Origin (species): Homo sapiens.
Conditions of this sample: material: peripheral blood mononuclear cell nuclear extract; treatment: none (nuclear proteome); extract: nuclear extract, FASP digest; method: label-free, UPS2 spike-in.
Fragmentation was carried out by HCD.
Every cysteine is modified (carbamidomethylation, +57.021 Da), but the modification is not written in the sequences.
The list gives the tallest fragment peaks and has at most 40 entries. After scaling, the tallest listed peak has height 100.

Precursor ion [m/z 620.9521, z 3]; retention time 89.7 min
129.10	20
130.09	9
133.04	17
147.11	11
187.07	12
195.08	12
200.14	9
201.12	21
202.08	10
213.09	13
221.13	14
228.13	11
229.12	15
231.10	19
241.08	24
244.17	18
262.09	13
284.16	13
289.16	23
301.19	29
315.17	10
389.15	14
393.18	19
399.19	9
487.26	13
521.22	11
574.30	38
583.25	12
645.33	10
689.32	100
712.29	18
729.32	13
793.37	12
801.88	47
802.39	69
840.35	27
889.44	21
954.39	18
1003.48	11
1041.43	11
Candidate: EEGEREQNSLDSWGPK - 99%
Elemental formula: C77H117N23O31 | Error: +3.2 ppm | Matched intensity: 71% | Species: Homo sapiens | Order taken from the database: G3-Q7, S9-L10
Peak assignments: 147.11 [y1+], 244.17 [y2+], 301.19 [y3+], 487.26 [y4+], 574.30 [y5+], 689.32 [y6+], 889.44 [y8+], 1003.48 [y9+], 801.88 [y14++], 129.10 [y1-H2O+], 130.09 [y1-NH3+], 284.16 [y3-NH3+], 793.37 [y14-NH3++], 241.08 [b2-H2O+], 583.25 [b5-H2O+], 712.29 [b6-H2O+], 840.35 [b7-H2O+], 954.39 [b8-H2O+], 1041.43 [b9-H2O+], 521.22 [b9-H2O++], 231.10 [a2+], 187.07 [int(EG)], 201.12 [int(SL)], 202.08 [int(NS)], 229.12 [int(LD)], 315.17 [int(NSL)], 389.15 [int(DSW)]